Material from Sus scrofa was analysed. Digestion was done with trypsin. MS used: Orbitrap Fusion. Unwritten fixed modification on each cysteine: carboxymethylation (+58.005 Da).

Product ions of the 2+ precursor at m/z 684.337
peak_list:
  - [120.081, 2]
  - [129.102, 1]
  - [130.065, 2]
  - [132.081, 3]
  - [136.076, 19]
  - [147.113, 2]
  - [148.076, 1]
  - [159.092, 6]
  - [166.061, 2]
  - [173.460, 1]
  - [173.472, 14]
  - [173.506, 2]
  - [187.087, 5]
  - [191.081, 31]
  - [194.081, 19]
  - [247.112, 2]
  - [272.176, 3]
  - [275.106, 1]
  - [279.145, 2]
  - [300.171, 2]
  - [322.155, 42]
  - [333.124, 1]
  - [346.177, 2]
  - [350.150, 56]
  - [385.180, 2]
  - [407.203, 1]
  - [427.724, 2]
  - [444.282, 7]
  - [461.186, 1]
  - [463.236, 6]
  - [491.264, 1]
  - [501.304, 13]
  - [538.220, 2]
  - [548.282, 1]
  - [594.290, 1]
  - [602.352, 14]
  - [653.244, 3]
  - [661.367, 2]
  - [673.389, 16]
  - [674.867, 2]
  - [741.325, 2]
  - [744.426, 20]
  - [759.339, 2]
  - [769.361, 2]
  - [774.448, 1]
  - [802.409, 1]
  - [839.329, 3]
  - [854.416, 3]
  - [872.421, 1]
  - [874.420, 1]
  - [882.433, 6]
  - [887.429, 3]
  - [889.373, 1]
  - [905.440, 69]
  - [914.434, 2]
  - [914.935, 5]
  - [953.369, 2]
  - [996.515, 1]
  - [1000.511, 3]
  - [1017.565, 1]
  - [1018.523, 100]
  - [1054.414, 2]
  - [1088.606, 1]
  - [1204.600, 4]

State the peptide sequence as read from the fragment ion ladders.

The precursor, m/z 684.337 with charge state 2+, has neutral mass 1366.659 Da.

Series: y; read from: C-terminus; start: water plus a proton (19.018):
y1 147.113: +128.095 = K
y ion 444.282: +297.169 = unidentified residues
y ion 501.304: +57.022 = G
y ion 602.352: +101.048 = T
y ion 673.389: +71.037 = A
y ion 744.426: +71.037 = A
y ion 905.440: +161.014 = C(+58.01)
y ion 1018.523: +113.083 = L/I
y ion 1204.600: +186.077 = W
Remainder from the last y ion to MH+: 163.07 = Y

b ladder as read from the N-terminus, with a proton (1.007) as the base:
b2 350.150: +349.143 = a gap (could be W + Y, in either order)
b3 463.236: +113.086 = L/I

From these steps alone: YWLCAATG{297.169}K. L is written for L/I.

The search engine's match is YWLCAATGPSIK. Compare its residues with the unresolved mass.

297.169 = PSI (calculated 297.169)
Its calculated mass is 1366.659 Da, and the precursor gives 1366.659.

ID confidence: 99%
Labelled peaks: 1018.523 y10+ | 905.440 y9+ | 350.150 b2+ | 322.155 a2+ | 744.426 y8+ | 136.076 Y immonium | 673.389 y7+ | 602.352 y6+ | 501.304 y5+ | 444.282 y4+ | 159.092 W immonium | 463.236 b3+ | 1204.600 y11+ | 887.429 y9-H2O+ | 272.176 WL-CO internal | 1000.511 y10-H2O+ | 300.171 WL internal | 147.113 y1+ | 247.112 LC-CO internal | 275.106 LC internal | 594.290 y11-NH3++ | 129.102 y1-H2O+ | 461.186 WLC internal